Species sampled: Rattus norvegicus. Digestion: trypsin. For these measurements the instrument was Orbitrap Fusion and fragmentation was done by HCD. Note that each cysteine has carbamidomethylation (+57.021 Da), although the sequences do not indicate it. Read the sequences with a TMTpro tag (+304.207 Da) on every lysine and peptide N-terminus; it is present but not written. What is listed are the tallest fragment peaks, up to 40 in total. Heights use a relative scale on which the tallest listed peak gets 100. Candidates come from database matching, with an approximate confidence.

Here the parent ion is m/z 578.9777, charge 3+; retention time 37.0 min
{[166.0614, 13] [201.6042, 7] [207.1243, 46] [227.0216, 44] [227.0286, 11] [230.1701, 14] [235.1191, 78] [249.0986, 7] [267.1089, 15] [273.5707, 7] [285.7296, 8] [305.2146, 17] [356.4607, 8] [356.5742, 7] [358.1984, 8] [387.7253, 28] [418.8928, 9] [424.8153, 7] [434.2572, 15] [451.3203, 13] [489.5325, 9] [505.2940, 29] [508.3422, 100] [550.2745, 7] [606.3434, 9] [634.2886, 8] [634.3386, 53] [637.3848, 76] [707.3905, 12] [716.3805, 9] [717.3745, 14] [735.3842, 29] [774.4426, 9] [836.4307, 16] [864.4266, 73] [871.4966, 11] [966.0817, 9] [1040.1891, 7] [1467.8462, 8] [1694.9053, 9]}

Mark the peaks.
451.3203 y_1 +K; 508.3422 y_2 +G; 637.3848 y_3 +E; 774.4426 y_4 +H; 387.7253 y_4^2; 871.4966 y_5 +P; 434.2572 b_1 +E; 505.2940 b_2 +A; 634.3386 b_3 +E; 735.3842 b_4 +T; 864.4266 b_5 +E; 717.3745 b_4-H2O; 606.3434 a_3; 707.3905 a_4; 836.4307 a_5; 207.1243 internal PH-CO; 235.1191 internal PH; 249.0986 internal HE-H2O; 267.1089 internal HE; 305.2146 cleaved tag

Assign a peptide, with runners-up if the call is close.
EAETEPHEGK
How sure: very strong, 99%

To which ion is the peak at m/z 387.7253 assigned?
m/z 387.7253 represents y_4^2, namely the last 4 residues (HEGK), charge 2+.